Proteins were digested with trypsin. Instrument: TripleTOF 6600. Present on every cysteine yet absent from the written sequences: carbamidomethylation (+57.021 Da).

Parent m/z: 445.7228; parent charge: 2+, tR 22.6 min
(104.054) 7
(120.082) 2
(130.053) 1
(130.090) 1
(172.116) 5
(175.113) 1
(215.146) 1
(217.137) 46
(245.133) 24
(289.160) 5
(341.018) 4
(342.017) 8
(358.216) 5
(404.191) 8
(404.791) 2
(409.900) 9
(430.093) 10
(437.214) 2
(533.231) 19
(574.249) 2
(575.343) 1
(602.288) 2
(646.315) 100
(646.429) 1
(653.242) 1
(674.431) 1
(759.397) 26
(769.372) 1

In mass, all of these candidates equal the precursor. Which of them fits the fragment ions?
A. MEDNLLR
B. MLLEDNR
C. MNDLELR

B, sequence MLLEDNR. Match counts for b and y ions: 1 for A, 8 for B and 1 for C.

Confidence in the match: 0.99
Marked peaks:
| m/z | ion |
|---|---|
| 104.054 | immonium M |
| 217.137 | a2 |
| 245.133 | b2 |
| 289.160 | y2 |
| 358.216 | b3 |
| 404.191 | y3 |
| 437.214 | parent-17^2+ |
| 533.231 | y4 |
| 602.288 | b5 |
| 646.315 | y5 |
| 759.397 | y6 |